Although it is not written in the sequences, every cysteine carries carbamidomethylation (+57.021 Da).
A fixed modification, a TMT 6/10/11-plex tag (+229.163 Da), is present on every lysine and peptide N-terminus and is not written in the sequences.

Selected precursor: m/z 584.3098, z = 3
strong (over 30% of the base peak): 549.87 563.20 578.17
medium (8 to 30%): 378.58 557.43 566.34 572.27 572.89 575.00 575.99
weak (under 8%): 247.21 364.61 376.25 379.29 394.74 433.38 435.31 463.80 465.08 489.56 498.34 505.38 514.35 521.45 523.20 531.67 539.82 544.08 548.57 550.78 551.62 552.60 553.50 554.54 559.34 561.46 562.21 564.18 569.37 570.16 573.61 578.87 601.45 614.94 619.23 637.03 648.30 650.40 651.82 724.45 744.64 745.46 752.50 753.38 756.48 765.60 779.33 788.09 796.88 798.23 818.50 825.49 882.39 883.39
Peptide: STNSHLGTSNM[Oxidation]K, probability 0.99
Mods: oxidation on M11
Molecular formula: C66[13C]8H125N19[15N]2O25S
Calculated mass: 1749.9085 Da
Intensity explained: 26%
Cleavages seen: 5 of 11
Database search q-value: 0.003
Source protein: Replication factor C subunit 1 (RFC1, P35251)
Observed mass: 1749.908 Da
Stretches of unproven order: S1-H5, S9-M11
Peak assignments:
376.25: y1
378.58: y8+++ or b5++
578.17: prec-H2O+++
724.45: y4
756.48: b5
825.49: y5
882.39: y6
883.39: y6 13C

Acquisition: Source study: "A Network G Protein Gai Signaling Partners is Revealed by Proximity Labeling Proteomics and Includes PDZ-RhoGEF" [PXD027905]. Taxon: Homo sapiens. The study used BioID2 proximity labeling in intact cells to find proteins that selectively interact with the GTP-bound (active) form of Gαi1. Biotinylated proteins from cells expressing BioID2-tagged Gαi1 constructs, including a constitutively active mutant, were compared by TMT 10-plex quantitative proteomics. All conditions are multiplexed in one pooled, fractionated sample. Peptides were generated by digestion with trypsin. Spectra were recorded on Orbitrap Fusion using CID fragmentation. The fragment scans are low resolution (about ±0.5 m/z).